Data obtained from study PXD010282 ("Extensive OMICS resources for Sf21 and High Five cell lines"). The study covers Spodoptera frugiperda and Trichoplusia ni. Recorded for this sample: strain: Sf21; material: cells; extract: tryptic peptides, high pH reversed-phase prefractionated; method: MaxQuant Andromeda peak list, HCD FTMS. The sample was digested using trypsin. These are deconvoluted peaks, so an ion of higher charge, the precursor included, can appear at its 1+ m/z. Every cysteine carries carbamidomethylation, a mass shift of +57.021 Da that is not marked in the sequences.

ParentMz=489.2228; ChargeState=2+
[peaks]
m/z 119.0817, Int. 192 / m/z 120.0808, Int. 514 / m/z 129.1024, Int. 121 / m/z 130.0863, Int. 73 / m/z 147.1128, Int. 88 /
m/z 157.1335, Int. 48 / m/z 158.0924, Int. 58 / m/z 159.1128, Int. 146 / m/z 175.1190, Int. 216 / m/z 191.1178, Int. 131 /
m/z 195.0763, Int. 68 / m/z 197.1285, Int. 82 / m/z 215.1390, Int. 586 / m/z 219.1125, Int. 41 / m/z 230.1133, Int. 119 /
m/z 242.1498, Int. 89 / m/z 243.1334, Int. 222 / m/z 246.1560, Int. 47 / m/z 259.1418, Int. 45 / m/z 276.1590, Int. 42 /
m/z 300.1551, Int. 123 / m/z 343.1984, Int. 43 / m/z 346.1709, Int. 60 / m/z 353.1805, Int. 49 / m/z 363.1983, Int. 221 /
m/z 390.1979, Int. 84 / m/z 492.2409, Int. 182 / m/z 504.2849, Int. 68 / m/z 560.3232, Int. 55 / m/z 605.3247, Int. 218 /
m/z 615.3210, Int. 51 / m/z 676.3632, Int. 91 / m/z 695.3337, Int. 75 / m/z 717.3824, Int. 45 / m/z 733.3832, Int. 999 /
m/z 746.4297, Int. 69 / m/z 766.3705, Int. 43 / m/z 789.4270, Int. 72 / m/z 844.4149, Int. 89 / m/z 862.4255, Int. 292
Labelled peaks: -
Best hit: unidentified
Precursor neutral mass: 976.431 Da